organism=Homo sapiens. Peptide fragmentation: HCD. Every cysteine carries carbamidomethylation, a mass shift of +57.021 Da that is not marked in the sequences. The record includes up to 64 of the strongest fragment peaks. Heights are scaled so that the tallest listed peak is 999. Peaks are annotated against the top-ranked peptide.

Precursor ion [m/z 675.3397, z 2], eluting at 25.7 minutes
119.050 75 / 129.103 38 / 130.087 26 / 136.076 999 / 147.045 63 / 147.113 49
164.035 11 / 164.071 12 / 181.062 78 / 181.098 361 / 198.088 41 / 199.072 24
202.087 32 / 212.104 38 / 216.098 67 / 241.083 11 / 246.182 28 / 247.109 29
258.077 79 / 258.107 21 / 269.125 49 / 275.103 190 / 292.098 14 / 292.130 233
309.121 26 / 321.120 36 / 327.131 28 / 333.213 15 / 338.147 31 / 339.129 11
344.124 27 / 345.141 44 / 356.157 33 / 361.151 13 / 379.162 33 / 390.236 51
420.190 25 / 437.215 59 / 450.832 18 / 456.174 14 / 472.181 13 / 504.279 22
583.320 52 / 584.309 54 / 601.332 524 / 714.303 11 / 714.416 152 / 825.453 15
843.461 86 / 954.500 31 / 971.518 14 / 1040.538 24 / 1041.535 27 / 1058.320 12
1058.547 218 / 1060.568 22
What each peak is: 129.103 y1-H2O; 130.087 y1-NH3; 136.076 imm(Y); 147.113 y1; 198.088 internal QS-H2O; 212.104 internal PN; 216.098 internal QS; 246.182 y2; 258.107 internal QE; 269.125 internal PNG; 275.103 b2-NH3; 292.130 b2; 327.131 internal SQE-H2O; 333.213 y3; 345.141 internal SQE; 356.157 internal PNGS; 361.151 b3-H2O; 379.162 b3; 390.236 y4; 504.279 y5; 583.320 y6-H2O; 584.309 y6-NH3; 601.332 y6; 714.416 y7; 825.453 y8-H2O; 843.461 y8; 954.500 y9-NH3; 971.518 y9; 1040.538 y10-H2O; 1041.535 y10-H2O 13C; 1058.547 y10
Peptide candidates:
1) YQSQELPNGSVK 0.99
Monoisotopic mass: 1348.6623 Da
Mass error: +1.9 ppm
Intensity explained: 75%
Bond coverage: 10 of 11
Stretches of unproven order: Y1-Q2